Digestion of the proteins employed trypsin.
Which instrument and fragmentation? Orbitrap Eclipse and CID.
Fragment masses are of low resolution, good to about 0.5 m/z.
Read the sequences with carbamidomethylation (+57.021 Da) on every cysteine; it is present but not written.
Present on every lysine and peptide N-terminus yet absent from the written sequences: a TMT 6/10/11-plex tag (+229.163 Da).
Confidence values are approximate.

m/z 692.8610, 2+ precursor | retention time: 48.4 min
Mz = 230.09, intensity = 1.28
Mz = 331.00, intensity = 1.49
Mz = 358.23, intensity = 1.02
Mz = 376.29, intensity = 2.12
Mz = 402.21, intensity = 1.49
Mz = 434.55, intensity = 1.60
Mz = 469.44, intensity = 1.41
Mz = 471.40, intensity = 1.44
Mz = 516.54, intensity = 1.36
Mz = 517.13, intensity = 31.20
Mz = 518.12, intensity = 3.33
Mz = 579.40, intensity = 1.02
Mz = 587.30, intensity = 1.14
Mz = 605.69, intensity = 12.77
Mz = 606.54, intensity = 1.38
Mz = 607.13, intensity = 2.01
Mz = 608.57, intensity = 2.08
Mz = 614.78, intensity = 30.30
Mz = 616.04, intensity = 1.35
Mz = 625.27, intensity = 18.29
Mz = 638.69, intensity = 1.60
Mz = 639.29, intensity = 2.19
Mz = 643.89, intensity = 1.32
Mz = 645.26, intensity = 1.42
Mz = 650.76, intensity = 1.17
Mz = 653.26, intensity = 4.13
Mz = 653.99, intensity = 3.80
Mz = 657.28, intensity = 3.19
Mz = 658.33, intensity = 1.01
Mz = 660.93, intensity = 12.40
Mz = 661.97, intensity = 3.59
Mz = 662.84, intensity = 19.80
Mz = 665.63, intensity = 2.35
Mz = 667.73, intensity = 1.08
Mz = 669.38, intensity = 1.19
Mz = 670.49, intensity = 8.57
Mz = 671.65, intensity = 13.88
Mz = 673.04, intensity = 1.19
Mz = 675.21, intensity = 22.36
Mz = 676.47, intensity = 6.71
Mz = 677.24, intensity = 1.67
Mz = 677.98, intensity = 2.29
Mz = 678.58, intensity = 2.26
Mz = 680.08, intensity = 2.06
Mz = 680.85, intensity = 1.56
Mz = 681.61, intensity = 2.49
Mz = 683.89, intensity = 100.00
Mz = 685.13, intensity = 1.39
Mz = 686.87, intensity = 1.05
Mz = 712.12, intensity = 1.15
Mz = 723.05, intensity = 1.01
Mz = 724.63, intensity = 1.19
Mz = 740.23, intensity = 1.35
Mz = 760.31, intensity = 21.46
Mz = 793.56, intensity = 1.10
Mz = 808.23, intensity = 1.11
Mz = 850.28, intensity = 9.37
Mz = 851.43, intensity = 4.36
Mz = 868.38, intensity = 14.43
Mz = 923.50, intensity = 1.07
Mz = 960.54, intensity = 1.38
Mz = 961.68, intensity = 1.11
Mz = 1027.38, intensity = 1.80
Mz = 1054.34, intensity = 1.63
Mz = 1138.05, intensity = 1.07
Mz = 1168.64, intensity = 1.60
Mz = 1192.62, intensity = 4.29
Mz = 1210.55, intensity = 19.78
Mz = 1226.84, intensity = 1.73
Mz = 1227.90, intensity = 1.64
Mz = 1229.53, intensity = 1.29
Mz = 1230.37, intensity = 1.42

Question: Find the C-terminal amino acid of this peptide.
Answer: Arginine, i.e. R.

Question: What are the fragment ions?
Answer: 625.27 is y(4); 868.38 is y(6); 517.13 is b(3); 760.31 is b(5); 1210.55 is b(8); 605.69 is b(8)²⁺; 1192.62 is b(8)-H2O; 683.89 is precursor-H2O²⁺; 518.12 is b(3) M+1

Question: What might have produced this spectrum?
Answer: TADQDFFRR, probability 99%

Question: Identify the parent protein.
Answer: Microtubule-associated protein 1A (Map1a, Q9QYR6), residues 2679 to 2687.

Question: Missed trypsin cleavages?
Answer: 1 (after R8).

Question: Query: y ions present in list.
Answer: y4 and y6.

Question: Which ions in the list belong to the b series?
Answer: b3, b5 and b8.